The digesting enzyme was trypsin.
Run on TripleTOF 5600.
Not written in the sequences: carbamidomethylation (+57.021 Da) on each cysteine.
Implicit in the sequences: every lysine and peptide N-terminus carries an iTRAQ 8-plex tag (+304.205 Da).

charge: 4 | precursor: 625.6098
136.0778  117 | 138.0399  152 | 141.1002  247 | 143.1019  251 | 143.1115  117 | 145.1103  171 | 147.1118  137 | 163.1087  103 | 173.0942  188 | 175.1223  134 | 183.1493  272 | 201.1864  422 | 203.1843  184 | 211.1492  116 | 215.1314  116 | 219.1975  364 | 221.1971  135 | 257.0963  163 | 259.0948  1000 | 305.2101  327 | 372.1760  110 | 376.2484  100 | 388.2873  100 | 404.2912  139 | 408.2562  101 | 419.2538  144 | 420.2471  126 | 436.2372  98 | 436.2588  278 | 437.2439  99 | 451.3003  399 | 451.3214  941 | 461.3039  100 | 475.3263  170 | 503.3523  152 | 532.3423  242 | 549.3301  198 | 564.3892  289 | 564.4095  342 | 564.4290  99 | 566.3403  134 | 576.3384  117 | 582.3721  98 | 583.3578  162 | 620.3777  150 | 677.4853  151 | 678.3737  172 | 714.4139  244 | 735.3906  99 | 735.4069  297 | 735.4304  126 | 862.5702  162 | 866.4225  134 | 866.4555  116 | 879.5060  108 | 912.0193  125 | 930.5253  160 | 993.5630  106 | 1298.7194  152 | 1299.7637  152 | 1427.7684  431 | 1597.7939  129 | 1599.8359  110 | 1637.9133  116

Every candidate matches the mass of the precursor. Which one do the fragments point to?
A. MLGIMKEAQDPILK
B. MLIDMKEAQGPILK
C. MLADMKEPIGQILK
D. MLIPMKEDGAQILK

Answer C: MLADMKEPIGQILK.

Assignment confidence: very high, 99%
What each peak is: y1 (451.3214) | y2 (564.4095) | y3 (677.4853) | y5 (862.5702) | b1 (436.2588) | b2 (549.3301) | b3 (620.3777) | b4 (735.4069) | b5 (866.4555) | b6 (1298.7194) | b7 (1427.7684) | b7^2 (714.4139) | b9 (1637.9133) | b11^2 (912.0193) | a1 (408.2562)